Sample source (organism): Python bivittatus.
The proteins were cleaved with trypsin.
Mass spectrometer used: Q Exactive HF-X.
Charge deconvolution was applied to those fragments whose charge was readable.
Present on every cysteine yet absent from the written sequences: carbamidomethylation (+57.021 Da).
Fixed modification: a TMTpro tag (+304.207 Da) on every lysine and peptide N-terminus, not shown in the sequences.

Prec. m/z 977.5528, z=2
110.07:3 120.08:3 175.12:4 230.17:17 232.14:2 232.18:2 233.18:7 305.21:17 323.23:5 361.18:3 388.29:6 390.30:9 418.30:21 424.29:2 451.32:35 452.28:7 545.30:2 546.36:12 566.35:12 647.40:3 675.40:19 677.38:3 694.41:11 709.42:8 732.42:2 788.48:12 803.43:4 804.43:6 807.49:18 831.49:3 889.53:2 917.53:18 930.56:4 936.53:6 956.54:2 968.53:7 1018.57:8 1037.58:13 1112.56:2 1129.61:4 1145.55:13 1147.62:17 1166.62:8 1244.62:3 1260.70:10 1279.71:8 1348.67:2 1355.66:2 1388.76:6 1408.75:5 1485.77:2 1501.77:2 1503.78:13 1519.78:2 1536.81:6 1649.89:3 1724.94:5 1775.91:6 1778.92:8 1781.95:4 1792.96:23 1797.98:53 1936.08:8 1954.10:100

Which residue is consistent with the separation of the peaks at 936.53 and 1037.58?
Between the peaks lies a gap of 101.05, matching threonine (T), for which the residue mass is 101.05.

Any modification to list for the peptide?
None.

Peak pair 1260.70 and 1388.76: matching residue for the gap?
The match is glutamine (Q): gap 128.06, residue mass 128.06.

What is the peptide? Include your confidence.
  LQELETELQDK: 99%

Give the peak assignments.
y1: 451.32
y2: 566.35
y3: 694.41
y4: 807.49
y5: 936.53
y6: 1037.58
y7: 1166.62
y8: 1279.71
y9: 1408.75
y10: 1536.81
b1: 418.30
b2: 546.36
b3: 675.40
b4: 788.48
b5: 917.53
b6: 1018.57
b7: 1147.62
b8: 1260.70
b9: 1388.76
b10: 1503.78
y3-NH3: 677.38
y10-NH3: 1519.78
b7-H2O: 1129.61
b10-H2O: 1485.77
a1: 390.30
a3: 647.40
a5: 889.53
precursor: 1954.10
cleaved tag: 305.21

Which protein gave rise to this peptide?
Homer protein homolog 2 (HOMER2, A0A9F5J372), residues 189 to 199.

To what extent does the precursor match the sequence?
Referenced to the computed m/z of 977.5531, the error is -0.3 ppm.